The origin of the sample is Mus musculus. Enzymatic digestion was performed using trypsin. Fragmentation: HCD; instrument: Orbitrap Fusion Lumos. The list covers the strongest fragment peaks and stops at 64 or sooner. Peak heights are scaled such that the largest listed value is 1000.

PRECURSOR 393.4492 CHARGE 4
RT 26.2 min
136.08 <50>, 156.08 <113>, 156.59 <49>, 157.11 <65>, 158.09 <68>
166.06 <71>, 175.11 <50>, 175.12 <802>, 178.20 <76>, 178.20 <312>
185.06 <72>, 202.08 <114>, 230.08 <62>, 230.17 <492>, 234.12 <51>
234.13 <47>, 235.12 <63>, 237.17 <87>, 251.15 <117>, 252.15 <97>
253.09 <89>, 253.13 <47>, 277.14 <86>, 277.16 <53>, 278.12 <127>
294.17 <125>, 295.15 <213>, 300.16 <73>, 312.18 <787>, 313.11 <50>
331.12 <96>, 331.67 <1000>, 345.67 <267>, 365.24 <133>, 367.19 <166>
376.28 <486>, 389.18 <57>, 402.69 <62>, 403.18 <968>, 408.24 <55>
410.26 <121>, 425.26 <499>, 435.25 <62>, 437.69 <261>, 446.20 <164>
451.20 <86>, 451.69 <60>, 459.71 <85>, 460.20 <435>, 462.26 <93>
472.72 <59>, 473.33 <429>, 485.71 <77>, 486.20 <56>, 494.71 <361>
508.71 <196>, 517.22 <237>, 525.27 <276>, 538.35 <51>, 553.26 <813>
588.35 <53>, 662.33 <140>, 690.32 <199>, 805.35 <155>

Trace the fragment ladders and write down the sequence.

The precursor appears at m/z 393.4492 with charge 4+; its neutral mass is 1569.768 Da.

y ions read from the C-terminal end; the starting point is water plus a proton (19.018):
y1 175.12: +156.10 = R
y2 312.18: +137.06 = H
y3 425.26: +113.08 = L/I
y4 538.35: +113.09 = L/I
From the last y ion up to MH+: 1032.42 = a gap that this step does not resolve

b series, N-terminal end first, starting from the mass of a proton (1.007):
b2 553.26: +552.25 = tentatively C(+57.02) + Y, after taking off the terminal +229.16, order unknown
b3 690.32: +137.06 = H
b4 805.35: +115.03 = D

Given the precursor mass, the b ion at 805.35 and the y ion at 538.35 break bonds that are 228.08 apart: tentatively M + P, or N + N, order unknown

Combined: [552.25 Da]HD[228.08 Da]LLHR. These steps give only the mass of each gap. Read L as L or I.

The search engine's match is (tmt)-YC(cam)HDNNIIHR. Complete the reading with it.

552.25 Da is (tmt)-YC(cam), whose residues add up to 552.257.
228.08 Da is NN, whose residues add up to 228.086.
The whole peptide comes to 1569.767 Da, against 1569.768 measured.

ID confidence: confident
Explained peaks: 136.08 immonium Y; 156.59 y(2)^2; 157.11 y(1)-H2O; 158.09 y(1)-NH3; 175.12 y(1); 202.08 internal-DN-CO; 230.08 internal-DN; 230.17 tag ion; 251.15 internal-IH; 253.09 internal-HD; 294.17 y(2)-H2O; 295.15 y(2)-NH3; 312.18 y(2); 345.67 b(3)^2; 365.24 a(1); 403.18 b(4)^2; 408.24 y(3)-NH3; 425.26 y(3); 451.20 b(5)-H2O^2; 451.69 b(5)-NH3^2; 460.20 b(5)^2; 508.71 b(6)-NH3^2; 517.22 b(6)^2; 525.27 a(2); 538.35 y(4); 553.26 b(2); 662.33 a(3); 690.32 b(3); 805.35 b(4)